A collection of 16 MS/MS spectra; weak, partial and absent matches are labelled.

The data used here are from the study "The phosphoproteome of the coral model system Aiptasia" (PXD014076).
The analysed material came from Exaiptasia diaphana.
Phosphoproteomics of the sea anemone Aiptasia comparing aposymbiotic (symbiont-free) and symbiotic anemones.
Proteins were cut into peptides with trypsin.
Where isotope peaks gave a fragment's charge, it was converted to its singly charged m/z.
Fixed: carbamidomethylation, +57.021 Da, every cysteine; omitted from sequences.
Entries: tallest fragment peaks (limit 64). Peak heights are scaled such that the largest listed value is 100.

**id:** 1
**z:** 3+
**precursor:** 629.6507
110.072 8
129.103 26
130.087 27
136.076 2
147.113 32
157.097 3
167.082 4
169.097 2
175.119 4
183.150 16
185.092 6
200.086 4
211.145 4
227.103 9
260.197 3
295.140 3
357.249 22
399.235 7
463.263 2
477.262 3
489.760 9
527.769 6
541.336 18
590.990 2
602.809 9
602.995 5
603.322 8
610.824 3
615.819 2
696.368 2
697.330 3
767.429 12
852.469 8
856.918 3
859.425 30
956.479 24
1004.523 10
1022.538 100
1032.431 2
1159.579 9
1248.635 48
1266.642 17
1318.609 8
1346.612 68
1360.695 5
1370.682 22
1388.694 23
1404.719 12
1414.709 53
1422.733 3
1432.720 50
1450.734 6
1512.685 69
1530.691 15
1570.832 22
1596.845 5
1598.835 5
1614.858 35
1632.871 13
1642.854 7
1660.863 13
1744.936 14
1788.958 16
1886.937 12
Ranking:
- RELPAERTS(ph)PEPSPIK (98%)
Precursor mass error: +0.2 ppm; Bonds covered: 9 of 15
Ion assignments: b9-H3PO4 (1022.538), b13-H2O (1512.685), b11 (1346.612), b13-H3PO4 (1432.720), b11-H3PO4 (1248.635), y1 (147.113), y1-NH3 (130.087), y1-H2O (129.103), y3 (357.249), y5 (541.336), internal LP-CO (183.150), b13 (1530.691), y15-H3PO4 (1632.871), prec (1886.937), y7 (767.429), internal PE (227.103), a11 (1318.609), b7 (852.469), b15-H3PO4 (1642.854), b3 (399.235), internal PS (185.092), internal PS-H2O (167.082), internal LP (211.145), internal PS-CO (157.097), b8++ (477.262), y15-H2O++ (856.918), y2 (260.197), b6 (696.368), internal PA (169.097)

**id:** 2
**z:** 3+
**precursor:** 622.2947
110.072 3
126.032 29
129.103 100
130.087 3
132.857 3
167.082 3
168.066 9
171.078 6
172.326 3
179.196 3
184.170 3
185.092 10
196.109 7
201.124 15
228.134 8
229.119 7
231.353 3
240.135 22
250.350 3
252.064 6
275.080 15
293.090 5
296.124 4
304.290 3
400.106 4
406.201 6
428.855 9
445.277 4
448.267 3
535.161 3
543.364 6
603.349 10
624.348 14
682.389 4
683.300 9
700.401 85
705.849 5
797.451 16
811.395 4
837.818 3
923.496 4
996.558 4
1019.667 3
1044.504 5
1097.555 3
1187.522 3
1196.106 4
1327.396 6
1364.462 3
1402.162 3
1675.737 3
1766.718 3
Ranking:
- VEKPSESSGS(ph)PPGTGLQK (75%)
- VEKPSESS(ph)GSPPGTGLQK (5%)
- VEKPSES(ph)SGSPPGTGLQK (5%)
Same sequence; the site is what is uncertain.
Ion assignments for the leading candidate: y1-H2O (129.103), y7 (700.401), y8 (797.451), a2 (201.124), y6 (603.349), b2 (229.119), y15-H3PO4++ (705.849), y4 (445.277), y10-H3PO4 (923.496), y7-H2O (682.389), y12-H3PO4 (1097.555), y1-NH3 (130.087)

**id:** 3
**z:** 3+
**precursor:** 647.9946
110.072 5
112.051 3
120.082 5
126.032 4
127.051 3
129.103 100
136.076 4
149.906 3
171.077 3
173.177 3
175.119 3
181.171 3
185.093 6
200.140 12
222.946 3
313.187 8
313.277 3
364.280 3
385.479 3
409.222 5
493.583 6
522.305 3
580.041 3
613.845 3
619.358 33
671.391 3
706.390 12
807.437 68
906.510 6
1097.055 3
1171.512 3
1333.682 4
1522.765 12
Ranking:
- AKPSKS(ph)DELVTSPISFR (50%)
- AKPS(ph)KSDELVTSPISFR (45%)
Same sequence; the site is what is uncertain.
Protein's organism: Exaiptasia diaphana
Ion assignments for the leading candidate: y7 (807.437), y5 (619.358), b2 (200.140), y6 (706.390), internal KPS (313.187), internal PS (185.093), y8 (906.510), y3 (409.222), immonium F (120.082), y4 (522.305), y1 (175.119)

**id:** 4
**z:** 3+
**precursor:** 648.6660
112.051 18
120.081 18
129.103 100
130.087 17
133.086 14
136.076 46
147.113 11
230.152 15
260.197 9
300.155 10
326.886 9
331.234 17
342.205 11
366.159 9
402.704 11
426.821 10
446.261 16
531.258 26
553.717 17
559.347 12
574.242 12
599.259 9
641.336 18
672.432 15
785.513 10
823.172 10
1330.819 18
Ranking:
- TKS(ph)RADYQEILLDAIK (85%)
- T(ph)KSRADYQEILLDAIK (10%)
Same sequence; the site is what is uncertain.
Precursor mass error: -0.2 ppm; Bonds covered: 8 of 15; Protein's organism: Exaiptasia diaphana
Ion assignments for the leading candidate: y1-H2O (129.103), immonium Y (136.076), b9-H3PO4++ (531.258), b6-H3PO4 (641.336), y3 (331.234), y1-NH3 (130.087), y4 (446.261), b2 (230.152), y6 (672.432), y5 (559.347), y1 (147.113), internal LLD (342.205), b7-H3PO4++ (402.704), internal LDA (300.155), y7 (785.513), y2 (260.197)

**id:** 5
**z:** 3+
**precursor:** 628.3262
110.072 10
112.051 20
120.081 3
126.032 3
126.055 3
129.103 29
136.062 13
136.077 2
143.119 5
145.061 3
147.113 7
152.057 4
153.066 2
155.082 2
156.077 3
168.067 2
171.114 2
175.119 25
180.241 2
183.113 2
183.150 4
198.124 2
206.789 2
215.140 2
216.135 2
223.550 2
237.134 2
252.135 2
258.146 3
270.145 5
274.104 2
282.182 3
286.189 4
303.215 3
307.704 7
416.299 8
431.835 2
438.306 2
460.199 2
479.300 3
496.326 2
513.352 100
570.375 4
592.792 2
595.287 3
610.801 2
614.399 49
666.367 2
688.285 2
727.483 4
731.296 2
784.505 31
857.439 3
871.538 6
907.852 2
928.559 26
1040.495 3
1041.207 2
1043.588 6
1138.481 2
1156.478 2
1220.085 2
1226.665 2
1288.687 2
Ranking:
- KSS(ph)LVGSTDGSGLTPIKR (85%)
- KS(ph)SLVGSTDGSGLTPIKR (15%)
Same sequence; the site is what is uncertain.
Precursor mass error: +0.4 ppm; Bonds covered: 12 of 17
Ion assignments for the leading candidate: y4 (513.352), y5 (614.399), y7 (784.505), y9 (928.559), y1 (175.119), y3 (416.299), y5++ (307.704), y10 (1043.588), y8 (871.538), internal GL-CO (143.119), y2-NH3 (286.189), y6 (727.483), b9-H3PO4 (857.439), b5 (595.287), y2 (303.215), internal SGL (258.146), internal GS (145.061), internal TDG (274.104), b12-H2O (1138.481), internal GL (171.114), y13 (1288.687), b2-H2O (198.124), b2 (216.135), internal LT (215.140), y4-NH3 (496.326)

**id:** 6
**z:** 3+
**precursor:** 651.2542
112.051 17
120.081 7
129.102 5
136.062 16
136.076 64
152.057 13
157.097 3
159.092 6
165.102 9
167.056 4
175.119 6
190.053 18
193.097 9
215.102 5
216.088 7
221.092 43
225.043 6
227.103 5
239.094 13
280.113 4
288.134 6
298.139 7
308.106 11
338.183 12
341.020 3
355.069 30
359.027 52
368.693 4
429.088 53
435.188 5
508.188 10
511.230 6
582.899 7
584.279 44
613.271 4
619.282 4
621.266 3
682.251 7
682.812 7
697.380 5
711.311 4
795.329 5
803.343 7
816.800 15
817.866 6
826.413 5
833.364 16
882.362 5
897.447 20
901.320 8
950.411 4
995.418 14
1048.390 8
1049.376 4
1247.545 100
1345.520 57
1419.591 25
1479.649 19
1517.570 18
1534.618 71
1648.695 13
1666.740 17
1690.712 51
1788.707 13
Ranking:
- YGVDGDPEAFGHS(ph)DSYR (65%)
- YGVDGDPEAFGHSDS(ph)YR (30%)
Same sequence; the site is what is uncertain.
Protein's organism: Exaiptasia diaphana
Ion assignments for the leading candidate: y11-H3PO4 (1247.545), y14-H3PO4 (1534.618), immonium Y (136.076), y11 (1345.520), y16-H3PO4 (1690.712), b2 (221.092), y13-H3PO4 (1419.591), y13 (1517.570), y14++ (816.800), y2 (338.183), a2 (193.097), y7 (901.320), y8 (1048.390), internal PEA (298.139), y7-H3PO4 (803.343), immonium F (120.081), y1 (175.119), y9-H3PO4++ (511.230), internal VD (215.102), b4 (435.188), internal GV-CO (129.102), internal PE (227.103), y8-H3PO4 (950.411), y8 13C (1049.376), internal GV (157.097)

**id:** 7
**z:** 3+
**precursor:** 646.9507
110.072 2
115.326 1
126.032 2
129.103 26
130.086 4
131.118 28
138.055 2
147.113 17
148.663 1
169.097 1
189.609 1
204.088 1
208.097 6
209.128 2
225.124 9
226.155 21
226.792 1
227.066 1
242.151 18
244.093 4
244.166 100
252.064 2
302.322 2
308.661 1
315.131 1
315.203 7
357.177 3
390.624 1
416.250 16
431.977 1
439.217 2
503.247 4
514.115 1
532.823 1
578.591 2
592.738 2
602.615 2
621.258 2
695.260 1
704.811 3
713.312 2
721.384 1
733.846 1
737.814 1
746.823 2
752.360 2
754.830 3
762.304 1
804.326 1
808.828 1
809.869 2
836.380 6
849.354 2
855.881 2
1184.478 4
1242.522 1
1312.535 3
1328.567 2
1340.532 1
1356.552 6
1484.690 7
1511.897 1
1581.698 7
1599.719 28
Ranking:
- LQDAHRSS(ph)QSSMDTAPK (55%)
- LQDAHRS(ph)SQSSMDTAPK (45%)
Same sequence; the site is what is uncertain.
Ion assignments for the leading candidate: y2 (244.166), y15-H3PO4 (1599.719), y1-H2O (129.103), y2-H2O (226.155), b2 (242.151), y1 (147.113), y4 (416.250), b2-NH3 (225.124), y3 (315.203), y14-H3PO4 (1484.690), y8 (836.380), y12-H2O (1356.552), internal QD (244.093), y1-NH3 (130.086), b9-H3PO4++ (503.247), b3 (357.177), b13-H3PO4++ (713.312), y15++ (849.354), b8-H3PO4++ (439.217), immonium H (110.072), b13++ (762.304), internal AP (169.097), internal QDA (315.131)

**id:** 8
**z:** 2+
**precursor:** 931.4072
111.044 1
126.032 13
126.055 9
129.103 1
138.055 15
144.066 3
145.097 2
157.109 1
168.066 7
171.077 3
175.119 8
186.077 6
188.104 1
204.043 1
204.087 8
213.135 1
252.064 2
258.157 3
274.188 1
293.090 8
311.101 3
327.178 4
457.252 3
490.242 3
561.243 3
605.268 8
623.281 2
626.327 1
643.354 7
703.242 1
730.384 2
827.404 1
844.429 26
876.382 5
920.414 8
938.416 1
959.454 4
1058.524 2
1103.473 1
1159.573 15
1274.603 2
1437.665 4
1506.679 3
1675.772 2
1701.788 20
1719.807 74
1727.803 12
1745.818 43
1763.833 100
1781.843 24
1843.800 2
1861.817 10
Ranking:
- RTS(ph)YDTVDNSPGTNVR (98%)
Precursor mass error: -0.3 ppm; Bonds covered: 11 of 15; Protein's organism: Exaiptasia diaphana
Ion assignments: y8 (844.429), y11 (1159.573), prec (1861.817), b8-H3PO4 (920.414), b5-H3PO4 (605.268), y1 (175.119), y6 (643.354), y13 (1437.665), b3-H3PO4 (327.178), y9 (959.454), b2 (258.157), b4-H3PO4 (490.242), b10-H3PO4++ (561.243), y14-H3PO4 (1506.679), y10 (1058.524), y12 (1274.603), y7 (730.384), y6-NH3 (626.327), y2 (274.188), y1-H2O (157.109), y8-NH3 (827.404), b5 (703.242)

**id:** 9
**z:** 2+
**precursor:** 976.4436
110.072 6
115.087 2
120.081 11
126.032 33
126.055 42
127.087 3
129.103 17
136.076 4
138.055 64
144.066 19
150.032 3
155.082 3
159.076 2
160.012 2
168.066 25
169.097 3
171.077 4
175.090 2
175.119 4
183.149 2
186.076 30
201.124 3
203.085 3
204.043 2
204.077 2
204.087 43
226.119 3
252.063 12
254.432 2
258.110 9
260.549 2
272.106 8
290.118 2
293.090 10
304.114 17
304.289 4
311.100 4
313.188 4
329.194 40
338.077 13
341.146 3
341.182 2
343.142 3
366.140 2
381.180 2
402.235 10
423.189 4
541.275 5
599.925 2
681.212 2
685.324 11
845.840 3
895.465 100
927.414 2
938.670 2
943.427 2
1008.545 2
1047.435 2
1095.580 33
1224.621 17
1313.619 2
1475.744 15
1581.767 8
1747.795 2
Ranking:
- AMSAS(ph)SLESLPLGSPDGPR (55%)
- AMSASS(ph)LESLPLGSPDGPR (40%)
Same sequence; the site is what is uncertain.
Protein's organism: Exaiptasia diaphana
Ion assignments for the leading candidate: y9 (895.465), y3 (329.194), y11 (1095.580), y12 (1224.621), y7 (685.324), b3-H2O (272.106), y5 (541.275), y1 (175.119), b4-H2O (343.142), b2 (203.085), y10 (1008.545), b3 (290.118), a2 (175.090)

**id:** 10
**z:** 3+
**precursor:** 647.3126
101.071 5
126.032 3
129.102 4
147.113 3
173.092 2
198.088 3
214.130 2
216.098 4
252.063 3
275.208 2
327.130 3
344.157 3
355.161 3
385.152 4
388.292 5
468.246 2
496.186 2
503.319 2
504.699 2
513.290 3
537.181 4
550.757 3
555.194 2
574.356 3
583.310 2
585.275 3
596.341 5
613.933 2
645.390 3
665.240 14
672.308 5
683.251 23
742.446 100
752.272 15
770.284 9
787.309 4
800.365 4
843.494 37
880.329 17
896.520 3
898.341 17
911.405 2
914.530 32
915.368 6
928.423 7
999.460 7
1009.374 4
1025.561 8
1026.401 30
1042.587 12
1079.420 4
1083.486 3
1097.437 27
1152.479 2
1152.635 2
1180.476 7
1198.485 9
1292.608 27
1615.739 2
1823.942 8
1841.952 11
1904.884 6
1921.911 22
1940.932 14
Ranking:
- RGS(ph)SSQSQQATPAADLKK (70%)
- RGSS(ph)SQSQQATPAADLKK (25%)
- RGSSS(ph)QSQQATPAADLKK (5%)
Same sequence; the site is what is uncertain.
Protein's organism: Exaiptasia diaphana
Ion assignments for the leading candidate: y7 (742.446), y8 (843.494), y9 (914.530), b9 (1026.401), b10 (1097.437), b6 (683.251), b8 (898.341), b8-H2O (880.329), b7-H2O (752.272), b6-H2O (665.240), y10 (1042.587), b7 (770.284), b11 (1198.485), y10-NH3 (1025.561), b9-H3PO4 (928.423), b10-H3PO4 (999.460), b11-H2O (1180.476), y3 (388.292), internal PAADLK (596.341), immonium Q (101.071), b7-H3PO4 (672.308), internal SQ (216.098), y1-H2O (129.102), b5-H2O (537.181), b10-H2O (1079.420), b8-H3PO4 (800.365), b9-NH3 (1009.374), b11-H3PO4++ (550.757), y9-H2O (896.520), y5 (574.356), internal PAAD (355.161), y10-NH3++ (513.290), y1 (147.113), y6 (645.390), internal SQ-H2O (198.088), internal QSQ (344.157), b6-H3PO4 (585.275), b2 (214.130), b5 (555.194), y11-H2O (1152.635), internal AT (173.092), y2 (275.208), internal PAADL (468.246), b9-H2O++ (504.699), y4 (503.319)

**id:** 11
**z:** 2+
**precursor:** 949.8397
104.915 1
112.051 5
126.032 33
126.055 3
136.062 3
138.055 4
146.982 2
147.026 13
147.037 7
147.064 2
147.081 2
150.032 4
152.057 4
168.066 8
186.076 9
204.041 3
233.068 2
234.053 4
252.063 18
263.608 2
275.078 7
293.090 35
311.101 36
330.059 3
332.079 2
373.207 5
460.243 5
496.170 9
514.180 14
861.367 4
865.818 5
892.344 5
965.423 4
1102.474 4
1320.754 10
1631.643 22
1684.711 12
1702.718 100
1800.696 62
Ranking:
- VS(ph)EAS(ph)YHTSDSDSPEK (55%)
- VS(ph)EASY(ph)HTSDSDSPEK (10%)
- VSEAS(ph)Y(ph)HTSDSDSPEK (10%)
Same sequence; the site is what is uncertain.
Ion assignments for the leading candidate: y4 (460.243), y3 (373.207), y10 (1102.474), y9 (965.423)

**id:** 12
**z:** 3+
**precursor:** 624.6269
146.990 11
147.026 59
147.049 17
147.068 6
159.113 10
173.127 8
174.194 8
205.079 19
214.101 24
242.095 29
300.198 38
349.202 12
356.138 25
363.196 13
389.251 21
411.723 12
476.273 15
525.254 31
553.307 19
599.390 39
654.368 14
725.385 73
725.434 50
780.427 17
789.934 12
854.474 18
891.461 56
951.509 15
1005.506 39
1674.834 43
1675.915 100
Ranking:
- VS(ph)ERLSAPEGS(ph)PILTR (55%)
- VSERLS(ph)APEGS(ph)PILTR (35%)
Same sequence; the site is what is uncertain.
Protein's organism: Exaiptasia diaphana
Ion assignments for the leading candidate: b7-H3PO4 (725.385), y7-H3PO4 (725.434), y15-H3PO4 (1674.834), y5 (599.390), y5++ (300.198), b9++ (525.254), y3 (389.251), y8-H3PO4 (854.474), y9-H3PO4++ (476.273), b9-H3PO4 (951.509), b6-H3PO4 (654.368), b7-H3PO4++ (363.196), b8-H3PO4++ (411.723)

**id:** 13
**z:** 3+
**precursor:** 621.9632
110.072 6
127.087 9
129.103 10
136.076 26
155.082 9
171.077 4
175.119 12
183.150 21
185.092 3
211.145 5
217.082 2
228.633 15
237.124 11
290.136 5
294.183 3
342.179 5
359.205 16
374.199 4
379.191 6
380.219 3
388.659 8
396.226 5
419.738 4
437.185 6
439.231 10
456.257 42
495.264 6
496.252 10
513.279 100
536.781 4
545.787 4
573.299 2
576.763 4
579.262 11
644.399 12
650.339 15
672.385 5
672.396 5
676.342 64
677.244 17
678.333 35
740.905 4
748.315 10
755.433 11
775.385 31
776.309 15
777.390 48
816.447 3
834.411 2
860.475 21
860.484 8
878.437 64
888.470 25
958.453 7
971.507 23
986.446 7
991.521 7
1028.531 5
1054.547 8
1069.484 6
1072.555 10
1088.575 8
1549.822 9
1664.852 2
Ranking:
- TDS(ph)HRVPITTYGPPSR (95%)
Precursor mass error: +0.1 ppm; Bonds covered: 12 of 15; Protein's organism: Exaiptasia diaphana
Ion assignments: y5 (513.279), y8 (878.437), y6 (676.342), y7 (777.390), y4 (456.257), b6-H3PO4 (678.333), b7-H3PO4 (775.385), immonium Y (136.076), b8-H3PO4 (888.470), internal PI-CO (183.150), b5 (677.244), y3 (359.205), b6 (776.309), y4++ (228.633), y1 (175.119), b5-H3PO4 (579.262), y4-NH3 (439.231), a6 (748.315), internal GP-CO (127.087), y14-H3PO4 (1549.822), internal GP (155.082), y10 (1088.575), b6++ (388.659), b8 (986.446), y9 (991.521), a8 (958.453), immonium H (110.072), b7++ (437.185), y5-H2O (495.264), b9-H2O (1069.484), internal PI (211.145), b5-H3PO4++ (290.136), y3-NH3 (342.179), b10-H3PO4++ (545.787), y13++ (740.905), internal PS (185.092), y15-H3PO4 (1664.852), b2 (217.082)

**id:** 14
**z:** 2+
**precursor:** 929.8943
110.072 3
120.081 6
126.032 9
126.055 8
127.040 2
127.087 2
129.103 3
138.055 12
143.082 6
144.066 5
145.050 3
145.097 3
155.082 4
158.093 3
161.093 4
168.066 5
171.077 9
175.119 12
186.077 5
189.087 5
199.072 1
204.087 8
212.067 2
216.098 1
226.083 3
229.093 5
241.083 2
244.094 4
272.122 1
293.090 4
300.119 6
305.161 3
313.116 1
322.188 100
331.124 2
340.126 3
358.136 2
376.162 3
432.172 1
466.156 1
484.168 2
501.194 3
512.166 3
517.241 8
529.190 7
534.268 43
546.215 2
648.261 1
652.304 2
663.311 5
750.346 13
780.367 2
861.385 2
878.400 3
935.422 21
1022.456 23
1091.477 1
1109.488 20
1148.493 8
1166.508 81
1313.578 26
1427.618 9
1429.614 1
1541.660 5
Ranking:
- TSENNFGSSGQSEPDFR (99%)
Precursor mass error: -1.3 ppm; Bonds covered: 13 of 16; Protein's organism: Exaiptasia diaphana
Ion assignments: y2 (322.188), y11 (1166.508), y4 (534.268), y12 (1313.578), y9 (1022.456), y8 (935.422), y6 (750.346), y1 (175.119), b2-H2O (171.077), y13 (1427.618), y4-NH3 (517.241), y11-H2O (1148.493), b5-NH3 (529.190), b3-H2O (300.119), immonium F (120.081), y5 (663.311), internal NN (229.093), b2 (189.087), y14 (1541.660), internal EN (244.094), a2 (161.093), y7 (878.400), y2-NH3 (305.161), internal ENN-H2O (340.126), internal EN-H2O (226.083), internal NNF (376.162), y1-NH3 (158.093), b5 (546.215), internal ENN (358.136), internal SEN (331.124), b4 (432.172), internal QS (216.098), internal SEN-H2O (313.116)

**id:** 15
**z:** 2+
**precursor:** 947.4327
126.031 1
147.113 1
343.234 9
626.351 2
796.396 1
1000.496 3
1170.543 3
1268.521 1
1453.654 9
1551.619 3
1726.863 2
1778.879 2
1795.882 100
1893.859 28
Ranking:
- S(ph)RENLVDSTGEPADPVK (90%)
Precursor mass error: -0.5 ppm; Bonds covered: 5 of 16
Ion assignments: prec (1893.859), b14-H3PO4 (1453.654), y3 (343.234), y10 (1000.496), b14 (1551.619), b11-H3PO4 (1170.543), y6 (626.351), y16 (1726.863), b11 (1268.521), b7-H3PO4 (796.396), y1 (147.113)

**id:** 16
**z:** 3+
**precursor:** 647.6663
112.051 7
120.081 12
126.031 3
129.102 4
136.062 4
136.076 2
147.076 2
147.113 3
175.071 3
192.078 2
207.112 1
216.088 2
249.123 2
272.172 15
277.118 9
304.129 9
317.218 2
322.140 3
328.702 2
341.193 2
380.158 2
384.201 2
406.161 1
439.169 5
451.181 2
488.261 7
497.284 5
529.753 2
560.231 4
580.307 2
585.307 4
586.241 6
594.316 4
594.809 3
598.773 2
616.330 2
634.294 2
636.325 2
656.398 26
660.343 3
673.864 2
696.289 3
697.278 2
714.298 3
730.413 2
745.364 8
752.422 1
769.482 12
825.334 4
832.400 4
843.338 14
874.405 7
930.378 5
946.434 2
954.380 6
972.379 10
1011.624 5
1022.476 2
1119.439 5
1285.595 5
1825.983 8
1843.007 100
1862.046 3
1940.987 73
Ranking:
- RSAS(ph)IYGDNKLPLEGLK (60%)
- RS(ph)ASIYGDNKLPLEGLK (40%)
Same sequence; the site is what is uncertain.
Ion assignments for the leading candidate: prec (1940.987), y6 (656.398), y7 (769.482), b5-H3PO4 (497.284), b8 (930.378), b11 (1285.595), y9 (1011.624), y1-H2O (129.102), b8-H3PO4 (832.400), b11-H3PO4++ (594.316), y1 (147.113), b6-H3PO4 (660.343), b11-H3PO4++ 13C (594.809), y6++ (328.702), immonium Y (136.076), b4-H3PO4 (384.201), y13++ (730.413), b11-H2O++ (634.294), y3 (317.218), b9-H3PO4 (946.434), y12++ (673.864)